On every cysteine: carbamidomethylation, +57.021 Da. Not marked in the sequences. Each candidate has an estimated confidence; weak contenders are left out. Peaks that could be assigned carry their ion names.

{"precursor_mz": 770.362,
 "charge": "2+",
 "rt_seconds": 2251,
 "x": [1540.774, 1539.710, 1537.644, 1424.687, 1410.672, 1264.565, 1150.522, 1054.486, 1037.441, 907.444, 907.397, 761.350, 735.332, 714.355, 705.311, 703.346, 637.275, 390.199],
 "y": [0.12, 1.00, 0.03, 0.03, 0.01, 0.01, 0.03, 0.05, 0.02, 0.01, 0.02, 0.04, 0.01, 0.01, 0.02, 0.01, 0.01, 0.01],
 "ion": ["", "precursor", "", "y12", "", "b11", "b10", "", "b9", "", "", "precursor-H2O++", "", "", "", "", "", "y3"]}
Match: DRYEAAMAELNEK 0.90
Intensity explained: 79%
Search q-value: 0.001
Neutral mass: 1538.709 Da
Order taken from the database: R2-E9, E12-K13

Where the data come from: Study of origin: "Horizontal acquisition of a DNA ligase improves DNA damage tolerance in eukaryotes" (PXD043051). The sample comes from Adineta vaga. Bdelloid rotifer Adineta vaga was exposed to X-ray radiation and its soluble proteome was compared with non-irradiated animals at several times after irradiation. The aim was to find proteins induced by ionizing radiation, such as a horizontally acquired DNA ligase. Sample conditions: material: whole animal soluble protein extract. Protease for the digest: trypsin. Acquisition instrument: timsTOF Pro.